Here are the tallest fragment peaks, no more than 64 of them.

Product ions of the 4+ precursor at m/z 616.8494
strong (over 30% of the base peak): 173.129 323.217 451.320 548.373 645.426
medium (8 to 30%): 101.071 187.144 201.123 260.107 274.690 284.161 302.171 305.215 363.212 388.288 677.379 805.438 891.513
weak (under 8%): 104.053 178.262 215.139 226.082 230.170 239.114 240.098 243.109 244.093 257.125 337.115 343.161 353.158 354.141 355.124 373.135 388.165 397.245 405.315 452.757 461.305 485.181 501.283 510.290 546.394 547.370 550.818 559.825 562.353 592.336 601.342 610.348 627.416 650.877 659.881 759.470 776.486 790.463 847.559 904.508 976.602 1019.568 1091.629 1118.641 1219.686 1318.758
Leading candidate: TVTIK[+304.2071]EDQVMQQNPPK[+304.2071]
Conf.: 99%
Precursor mass error: +1.3 ppm | Cleavages seen: 11 of 15 | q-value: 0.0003 | Protein match: Myosin-6 (Myh6, Q02566) | Position in protein: 68-83 | Neutral mass: 2463.368 Da | Stretches of unproven order: T1-V2, I4-K5, M10-Q12
Fragment assignments: Imm-Q (101.071); Imm-M (104.053); a2 (173.129); internal-TI-CO (187.144); b2 (201.123); internal-TI (215.139); internal-QN (243.109); internal-DQ (244.093); internal-QQ (257.125); internal-MQ (260.107); y2 2+ (274.690); b3-H2O (284.161); b3 (302.171); tag ion (305.215); y3 2+ (323.217); internal-DQV (343.161); internal-EDQ-H2O (355.124); internal-EDQ (373.135); internal-MQQ (388.165); b4-H2O (397.245); y1 (451.320); internal-IK[+304.2071] (546.394); y2 (548.373); internal-K[+304.2071]E (562.353); b8-H2O 2+ (601.342); b8 2+ (610.348); y3-H2O (627.416); y3 (645.426); b9-H2O 2+ (650.877); b9 2+ (659.881); internal-K[+304.2071]ED (677.379); y4 (759.470); internal-TIK[+304.2071]E (776.486); internal-IK[+304.2071]ED (790.463); internal-K[+304.2071]EDQ (805.438); b5 (847.559); b6 (976.602); b7 (1091.629); b8 (1219.686); b9 (1318.758)

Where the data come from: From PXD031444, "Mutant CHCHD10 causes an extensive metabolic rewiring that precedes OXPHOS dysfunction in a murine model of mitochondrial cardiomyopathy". Species sampled: Mus musculus. Recorded for this sample: material: heart. Enzyme used for proteolysis: trypsin. Instrument = Orbitrap Fusion Lumos; fragmentation = HCD.